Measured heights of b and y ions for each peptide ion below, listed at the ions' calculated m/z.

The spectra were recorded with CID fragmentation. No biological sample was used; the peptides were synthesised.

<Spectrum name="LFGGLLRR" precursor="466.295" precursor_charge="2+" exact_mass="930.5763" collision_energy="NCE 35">
<msms>
<pt mz="175.119" int="66" ann="y1"/>
<pt mz="261.160" int="25" ann="b2"/>
<pt mz="279.198" int="3" ann="y4^2"/>
<pt mz="307.708" int="11" ann="y5^2"/>
<pt mz="318.181" int="8" ann="b3"/>
<pt mz="331.220" int="10" ann="y2"/>
<pt mz="336.219" int="57" ann="y6^2"/>
<pt mz="375.203" int="13" ann="b4"/>
<pt mz="379.240" int="7" ann="b7^2"/>
<pt mz="409.753" int="100" ann="y7^2"/>
<pt mz="444.304" int="51" ann="y3"/>
<pt mz="488.287" int="11" ann="b5"/>
<pt mz="557.388" int="8" ann="y4"/>
<pt mz="601.371" int="7" ann="b6"/>
<pt mz="614.410" int="7" ann="y5"/>
<pt mz="671.431" int="57" ann="y6"/>
<pt mz="757.472" int="75" ann="b7"/>
<pt mz="818.500" int="5" ann="y7"/>
</msms>
</Spectrum>

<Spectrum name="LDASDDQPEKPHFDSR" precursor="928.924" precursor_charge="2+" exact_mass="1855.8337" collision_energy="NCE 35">
<msms>
<pt mz="262.151" int="5" ann="y2"/>
<pt mz="300.155" int="1" ann="b3"/>
<pt mz="377.178" int="3" ann="y3"/>
<pt mz="387.187" int="1" ann="b4"/>
<pt mz="502.214" int="2" ann="b5"/>
<pt mz="524.246" int="4" ann="y4"/>
<pt mz="556.778" int="3" ann="y9^2"/>
<pt mz="617.241" int="9" ann="b6"/>
<pt mz="620.807" int="10" ann="y10^2"/>
<pt mz="661.305" int="3" ann="y5"/>
<pt mz="678.321" int="24" ann="y11^2"/>
<pt mz="735.834" int="4" ann="y12^2"/>
<pt mz="745.300" int="11" ann="b7"/>
<pt mz="758.358" int="79" ann="y6"/>
<pt mz="779.350" int="5" ann="y13^2"/>
<pt mz="814.869" int="100" ann="y14^2"/>
<pt mz="842.353" int="1" ann="b8"/>
<pt mz="872.382" int="4" ann="y15^2"/>
<pt mz="886.453" int="16" ann="y7"/>
<pt mz="971.395" int="5" ann="b9"/>
<pt mz="1015.496" int="3" ann="y8"/>
<pt mz="1099.490" int="9" ann="b10"/>
<pt mz="1112.548" int="44" ann="y9"/>
<pt mz="1196.543" int="1" ann="b11"/>
<pt mz="1240.607" int="19" ann="y10"/>
<pt mz="1333.602" int="2" ann="b12"/>
<pt mz="1355.634" int="3" ann="y11"/>
<pt mz="1480.670" int="3" ann="b13"/>
<pt mz="1595.697" int="30" ann="b14"/>
<pt mz="1682.729" int="1" ann="b15"/>
</msms>
</Spectrum>

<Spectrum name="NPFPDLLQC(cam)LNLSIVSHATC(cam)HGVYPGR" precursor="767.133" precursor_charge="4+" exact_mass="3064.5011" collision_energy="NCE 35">
<msms>
<pt mz="324.677" int="1" ann="y6^2"/>
<pt mz="329.193" int="2" ann="y3"/>
<pt mz="359.171" int="8" ann="b3"/>
<pt mz="393.206" int="1" ann="y7^2"/>
<pt mz="480.898" int="1" ann="y13^3"/>
<pt mz="492.257" int="3" ann="y4"/>
<pt mz="518.593" int="1" ann="y14^3"/>
<pt mz="547.604" int="2" ann="y15^3"/>
<pt mz="559.264" int="2" ann="y10^2"/>
<pt mz="585.298" int="2" ann="y16^3"/>
<pt mz="591.325" int="2" ann="y5"/>
<pt mz="623.313" int="3" ann="y17^3"/>
<pt mz="627.793" int="4" ann="y11^2"/>
<pt mz="648.346" int="5" ann="y6"/>
<pt mz="661.007" int="2" ann="y18^3"/>
<pt mz="671.309" int="8" ann="y12^2"/>
<pt mz="684.335" int="2" ann="b6"/>
<pt mz="714.351" int="73" ann="y19^3"/>
<pt mz="720.844" int="17" ann="y13^2"/>
<pt mz="777.386" int="5" ann="y14^2"/>
<pt mz="794.732" int="8" ann="y21^3"/>
<pt mz="797.419" int="4" ann="b7"/>
<pt mz="806.728" int="2" ann="b21^3"/>
<pt mz="820.902" int="25" ann="y15^2"/>
<pt mz="825.735" int="2" ann="b22^3"/>
<pt mz="832.426" int="5" ann="y22^3"/>
<pt mz="858.758" int="2" ann="b23^3"/>
<pt mz="870.769" int="7" ann="y23^3"/>
<pt mz="877.444" int="9" ann="y16^2"/>
<pt mz="903.120" int="100" ann="y24^3"/>
<pt mz="925.478" int="4" ann="b8"/>
<pt mz="934.465" int="14" ann="y17^2"/>
<pt mz="952.142" int="14" ann="y25^3"/>
<pt mz="991.007" int="5" ann="y18^2"/>
<pt mz="1046.484" int="1" ann="y9"/>
<pt mz="1071.023" int="7" ann="y19^2"/>
<pt mz="1085.508" int="3" ann="b9"/>
<pt mz="1135.052" int="4" ann="y20^2"/>
<pt mz="1191.594" int="2" ann="y21^2"/>
<pt mz="1312.635" int="1" ann="b11"/>
</msms>
</Spectrum>

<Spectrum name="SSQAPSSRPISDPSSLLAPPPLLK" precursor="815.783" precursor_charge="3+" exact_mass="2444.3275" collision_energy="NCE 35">
<msms>
<pt mz="374.167" int="2" ann="b4"/>
<pt mz="567.386" int="2" ann="y5"/>
<pt mz="616.884" int="4" ann="y12^2"/>
<pt mz="664.439" int="74" ann="y6"/>
<pt mz="699.336" int="2" ann="b14^2"/>
<pt mz="717.914" int="1" ann="y14^2"/>
<pt mz="735.476" int="28" ann="y7"/>
<pt mz="742.852" int="5" ann="b15^2"/>
<pt mz="799.394" int="23" ann="b16^2"/>
<pt mz="801.385" int="2" ann="b8"/>
<pt mz="848.560" int="16" ann="y8"/>
<pt mz="855.936" int="40" ann="b17^2"/>
<pt mz="891.455" int="100" ann="b18^2"/>
<pt mz="901.033" int="1" ann="y17^2"/>
<pt mz="939.981" int="1" ann="b19^2"/>
<pt mz="944.549" int="1" ann="y18^2"/>
<pt mz="961.644" int="2" ann="y9"/>
<pt mz="988.508" int="1" ann="b20^2"/>
<pt mz="1011.522" int="2" ann="b10"/>
<pt mz="1037.034" int="19" ann="b21^2"/>
<pt mz="1048.677" int="1" ann="y10"/>
<pt mz="1072.110" int="4" ann="y21^2"/>
<pt mz="1093.576" int="5" ann="b22^2"/>
<pt mz="1150.118" int="3" ann="b23^2"/>
<pt mz="1213.581" int="3" ann="b12"/>
</msms>
</Spectrum>

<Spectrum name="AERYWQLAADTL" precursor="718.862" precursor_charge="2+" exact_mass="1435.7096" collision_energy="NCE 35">
<msms>
<pt mz="233.150" int="5" ann="y2"/>
<pt mz="348.177" int="5" ann="y3"/>
<pt mz="357.188" int="4" ann="b3"/>
<pt mz="419.214" int="6" ann="y4"/>
<pt mz="474.240" int="2" ann="b7^2"/>
<pt mz="490.251" int="12" ann="y5"/>
<pt mz="509.759" int="9" ann="b8^2"/>
<pt mz="520.251" int="4" ann="b4"/>
<pt mz="545.277" int="12" ann="b9^2"/>
<pt mz="603.335" int="33" ann="y6"/>
<pt mz="618.822" int="2" ann="y10^2"/>
<pt mz="653.315" int="100" ann="b11^2"/>
<pt mz="683.344" int="1" ann="y11^2"/>
<pt mz="706.331" int="9" ann="b5"/>
<pt mz="731.393" int="4" ann="y7"/>
<pt mz="834.389" int="24" ann="b6"/>
<pt mz="917.473" int="3" ann="y8"/>
<pt mz="947.473" int="39" ann="b7"/>
<pt mz="1018.510" int="56" ann="b8"/>
<pt mz="1080.536" int="3" ann="y9"/>
<pt mz="1089.548" int="41" ann="b9"/>
<pt mz="1204.575" int="21" ann="b10"/>
</msms>
</Spectrum>

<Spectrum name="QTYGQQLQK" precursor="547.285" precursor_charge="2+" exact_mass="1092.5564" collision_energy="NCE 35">
<msms>
<pt mz="230.114" int="15" ann="b2"/>
<pt mz="258.661" int="16" ann="y4^2"/>
<pt mz="275.171" int="25" ann="y2"/>
<pt mz="351.201" int="2" ann="y6^2"/>
<pt mz="388.255" int="32" ann="y3"/>
<pt mz="393.177" int="4" ann="b3"/>
<pt mz="432.732" int="98" ann="y7^2"/>
<pt mz="450.198" int="10" ann="b4"/>
<pt mz="483.256" int="12" ann="y8^2"/>
<pt mz="516.314" int="100" ann="y4"/>
<pt mz="578.257" int="3" ann="b5"/>
<pt mz="644.373" int="18" ann="y5"/>
<pt mz="701.394" int="70" ann="y6"/>
<pt mz="706.315" int="3" ann="b6"/>
<pt mz="819.400" int="6" ann="b7"/>
<pt mz="864.457" int="50" ann="y7"/>
<pt mz="947.458" int="14" ann="b8"/>
<pt mz="965.505" int="5" ann="y8"/>
</msms>
</Spectrum>